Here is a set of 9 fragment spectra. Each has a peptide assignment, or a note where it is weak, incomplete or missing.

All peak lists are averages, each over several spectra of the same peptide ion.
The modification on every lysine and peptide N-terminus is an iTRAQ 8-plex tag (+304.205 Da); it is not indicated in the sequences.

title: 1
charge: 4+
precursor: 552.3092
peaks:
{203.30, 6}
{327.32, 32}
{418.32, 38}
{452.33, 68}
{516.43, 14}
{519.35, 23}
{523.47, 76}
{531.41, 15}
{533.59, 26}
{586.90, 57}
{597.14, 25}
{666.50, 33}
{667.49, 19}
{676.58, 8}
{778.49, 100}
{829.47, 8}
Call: ITFYQDRPDIMAK
Chance of being right: 90%
Alternative assignments: none
PTMs: only the fixed ones
From protein: Puromycin-sensitive aminopeptidase (MPA1, Q8H0S9)
Protein positions: 132-144
Stretches of unproven order: Q5-I10, M11-K13
Annotation:
mz,ion
327.32,y(3)++
418.32,b(1)+
519.35,b(2)+
597.14,y(12)+++
666.50,b(3)+
667.49,b(3)+ iso1
829.47,b(4)+

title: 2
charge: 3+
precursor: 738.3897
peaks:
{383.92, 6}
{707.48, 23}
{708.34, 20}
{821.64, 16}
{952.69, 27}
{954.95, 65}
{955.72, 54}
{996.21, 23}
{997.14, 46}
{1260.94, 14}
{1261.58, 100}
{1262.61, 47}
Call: LNEDINEEWISDK
Chance of being right: 60%
Alternative assignments: something unlisted 40%
Annotation:
mz,ion
383.92,y(4)++
952.69,y(5)+
1261.58,b(8)+
1262.61,b(8)+ iso1

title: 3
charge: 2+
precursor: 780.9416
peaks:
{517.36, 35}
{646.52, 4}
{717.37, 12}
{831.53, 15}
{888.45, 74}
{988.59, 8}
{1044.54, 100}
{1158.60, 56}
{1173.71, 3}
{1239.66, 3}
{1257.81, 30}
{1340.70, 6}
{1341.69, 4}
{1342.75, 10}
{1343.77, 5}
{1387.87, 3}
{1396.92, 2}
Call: VIGVGGGGSNAVNR
Chance of being right: 90%
Alternative assignments: none
PTMs: only the fixed ones
Stretches of unproven order: V1-I2, G3-V4, G8-S9, N10-A11, V12-R14
Annotation:
mz,ion
517.36,b(2)+
717.37,y(7)+
831.53,y(9)+
888.45,y(10)+
988.59,b(9)+
1044.54,y(12)+
1173.71,b(11)+

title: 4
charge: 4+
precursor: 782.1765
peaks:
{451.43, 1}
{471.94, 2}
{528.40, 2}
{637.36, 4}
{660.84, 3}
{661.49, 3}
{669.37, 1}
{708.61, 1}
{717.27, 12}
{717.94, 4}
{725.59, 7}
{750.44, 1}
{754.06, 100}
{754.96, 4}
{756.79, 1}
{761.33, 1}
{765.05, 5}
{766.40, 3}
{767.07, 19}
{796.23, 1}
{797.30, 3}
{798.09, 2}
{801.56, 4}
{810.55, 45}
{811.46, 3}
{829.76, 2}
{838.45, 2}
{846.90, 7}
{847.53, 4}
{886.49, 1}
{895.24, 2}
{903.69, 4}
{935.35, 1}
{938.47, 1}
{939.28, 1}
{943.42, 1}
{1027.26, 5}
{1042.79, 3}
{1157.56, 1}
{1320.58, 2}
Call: SFFSGLVDYIVSGPVVAM(+15.99)IWEGK
Chance of being right: 65%
Alternative assignments: SFFSGLVDYIVSGPVVAMIW(+15.99)EGK 25%
Localization is not certain.
From protein: Nucleoside diphosphate kinase 1 (NDK1, P39207)
Protein positions: 56-78
Annotation (first sequence):
mz,ion
637.36,y(3)+
717.27,b(10)++
725.59,y(10)++
754.06,y(11)++
767.07,b(11)++
797.30,y(12)++
801.56,b(12)-H2O++
810.55,b(12)++
846.90,y(13)++
903.69,y(14)++
1320.58,b(9)+

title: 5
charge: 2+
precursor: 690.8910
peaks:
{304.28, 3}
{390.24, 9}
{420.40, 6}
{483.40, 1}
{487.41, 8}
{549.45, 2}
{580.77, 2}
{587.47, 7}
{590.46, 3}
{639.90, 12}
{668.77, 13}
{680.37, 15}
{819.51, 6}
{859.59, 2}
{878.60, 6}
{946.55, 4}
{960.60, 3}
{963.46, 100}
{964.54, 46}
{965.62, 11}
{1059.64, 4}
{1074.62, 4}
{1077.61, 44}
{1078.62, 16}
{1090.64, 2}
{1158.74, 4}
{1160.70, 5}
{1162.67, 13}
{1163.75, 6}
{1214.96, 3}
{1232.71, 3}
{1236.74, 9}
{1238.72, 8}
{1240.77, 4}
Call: LSGTGSAGATVR
Chance of being right: 90%
Alternative assignments: none
PTMs: only the fixed ones
From protein: Phosphoglucomutase, chloroplastic (PGMP, Q9SCY0)
Protein positions: 565-576
Stretches of unproven order: S2-G3, T4-A7, G8-R12
Annotation:
mz,ion
390.24,a(1)+
487.41,b(2)-H2O+
819.51,y(9)+
859.59,y(10)-NH3+
878.60,b(7)+
946.55,y(11)-NH3+
963.46,y(11)+
964.54,y(11)+ iso1
1090.64,b(10)-NH3+

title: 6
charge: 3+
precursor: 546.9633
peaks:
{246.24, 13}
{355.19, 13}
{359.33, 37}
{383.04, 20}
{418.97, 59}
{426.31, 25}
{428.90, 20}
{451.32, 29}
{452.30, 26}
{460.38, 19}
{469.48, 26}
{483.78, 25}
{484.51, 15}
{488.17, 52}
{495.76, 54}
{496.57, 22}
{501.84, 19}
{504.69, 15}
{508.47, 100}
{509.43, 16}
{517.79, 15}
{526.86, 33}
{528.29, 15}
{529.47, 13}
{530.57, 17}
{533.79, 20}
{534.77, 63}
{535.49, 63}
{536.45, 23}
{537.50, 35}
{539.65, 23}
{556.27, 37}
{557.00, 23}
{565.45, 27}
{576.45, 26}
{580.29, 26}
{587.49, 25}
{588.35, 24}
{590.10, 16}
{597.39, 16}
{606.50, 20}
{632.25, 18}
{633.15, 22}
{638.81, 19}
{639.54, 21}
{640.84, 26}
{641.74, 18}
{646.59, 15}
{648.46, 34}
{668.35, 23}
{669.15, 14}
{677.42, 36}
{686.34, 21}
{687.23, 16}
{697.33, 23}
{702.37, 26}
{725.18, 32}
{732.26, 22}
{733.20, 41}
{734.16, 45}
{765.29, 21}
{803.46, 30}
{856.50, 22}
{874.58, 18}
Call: FQGQATDVEIAR
Chance of being right: 99%
Alternative assignments: none
PTMs: only the fixed ones
From protein: ATP-dependent Clp protease proteolytic subunit-related protein 4, chloroplastic (CLPR4, Q8LB10)
Protein positions: 223-234
Stretches of unproven order: F1-Q2, Q4-A5
Annotation:
mz,ion
246.24,y(2)+
359.33,y(3)+
469.48,b(6)++
488.17,y(4)+
501.84,y(9)++
526.86,b(7)++
530.57,y(10)++
576.45,b(8)++
580.29,b(2)+
587.49,y(5)+
640.84,b(9)++
697.33,b(10)++
702.37,y(6)+
733.20,b(11)++
803.46,y(7)+

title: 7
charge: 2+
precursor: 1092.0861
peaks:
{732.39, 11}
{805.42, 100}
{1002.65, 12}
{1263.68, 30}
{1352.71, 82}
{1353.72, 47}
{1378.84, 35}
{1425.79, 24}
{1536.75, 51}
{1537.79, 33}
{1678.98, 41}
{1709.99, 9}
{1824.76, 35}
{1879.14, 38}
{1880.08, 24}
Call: AEAAIAIGFDDFIADALR
Chance of being right: 90%
Alternative assignments: none
PTMs: only the fixed ones
From protein: Guanosine deaminase (GSDA, Q94BU8)
Protein positions: 131-148
Stretches of unproven order: A1-E2, I5-A6, I7-D10, F12-A14, A16-R18
Annotation:
mz,ion
732.39,a(5)+
805.42,y(7)+
1263.68,b(10)+
1352.71,y(12)+
1353.72,y(12)+ iso1
1378.84,b(11)+
1536.75,y(14)+
1537.79,y(14)+ iso1
1678.98,y(16)+
1709.99,b(14)+
1824.76,b(15)+

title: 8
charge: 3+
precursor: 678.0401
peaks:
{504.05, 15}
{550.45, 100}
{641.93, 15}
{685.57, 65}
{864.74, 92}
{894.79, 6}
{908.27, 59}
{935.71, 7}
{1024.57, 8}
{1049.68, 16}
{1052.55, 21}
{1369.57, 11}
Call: ENLEFSTDELVK
Chance of being right: 90%
Alternative assignments: none
PTMs: only the fixed ones
From protein: Trigger factor-like protein TIG, Chloroplastic (TIG, Q8S9L5)
Protein positions: 487-498
Stretches of unproven order: E1-S6, T7-E9, V11-K12
Annotation:
mz,ion
504.05,b(6)-H2O++
550.45,y(2)+
685.57,b(9)++
1024.57,b(6)+
1369.57,b(9)+

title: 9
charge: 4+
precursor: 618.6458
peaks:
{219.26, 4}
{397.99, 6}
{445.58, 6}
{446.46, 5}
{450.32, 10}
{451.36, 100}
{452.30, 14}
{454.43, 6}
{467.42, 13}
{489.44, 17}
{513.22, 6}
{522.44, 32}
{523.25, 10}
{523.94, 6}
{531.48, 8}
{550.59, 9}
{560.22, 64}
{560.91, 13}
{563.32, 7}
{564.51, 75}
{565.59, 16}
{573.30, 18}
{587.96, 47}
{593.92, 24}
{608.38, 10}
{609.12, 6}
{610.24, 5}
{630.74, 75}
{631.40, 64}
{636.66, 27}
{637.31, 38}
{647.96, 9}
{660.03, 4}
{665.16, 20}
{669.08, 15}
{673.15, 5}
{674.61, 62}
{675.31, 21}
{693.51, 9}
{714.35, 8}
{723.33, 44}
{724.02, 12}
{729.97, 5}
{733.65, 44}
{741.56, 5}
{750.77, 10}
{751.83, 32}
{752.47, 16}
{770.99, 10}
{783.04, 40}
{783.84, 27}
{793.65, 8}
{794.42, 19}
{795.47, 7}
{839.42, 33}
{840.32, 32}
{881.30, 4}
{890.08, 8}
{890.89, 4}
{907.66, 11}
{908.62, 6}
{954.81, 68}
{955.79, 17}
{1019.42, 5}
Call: ILPIYKEVITELK
Chance of being right: 99%
Alternative assignments: none
PTMs: only the fixed ones
From protein: 5-methyltetrahydropteroyltriglutamate--homocysteine methyltransferase 1 (MS1, O50008)
Protein positions: 184-196
Stretches of unproven order: I1-L2, P3-I4, Y5-K6
Annotation:
mz,ion
397.99,y(4)++
451.36,y(1)+
452.30,y(1)+ iso1
454.43,y(5)++
531.48,b(2)+
564.51,y(2)+
565.59,y(2)+ iso1
647.96,y(11)+++
660.03,b(6)-H2O++
669.08,b(6)++
693.51,y(3)+
733.65,b(7)++
741.56,b(4)+
783.04,b(8)++
794.42,y(4)+
795.47,y(4)+ iso1
839.42,b(9)++
890.08,b(10)++
907.66,y(5)+
908.62,y(5)+ iso1
954.81,b(11)++

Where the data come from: Species: Arabidopsis thaliana. Fragmentation technique: CID. Fragments were measured at unit resolution, so match them within 0.5 m/z.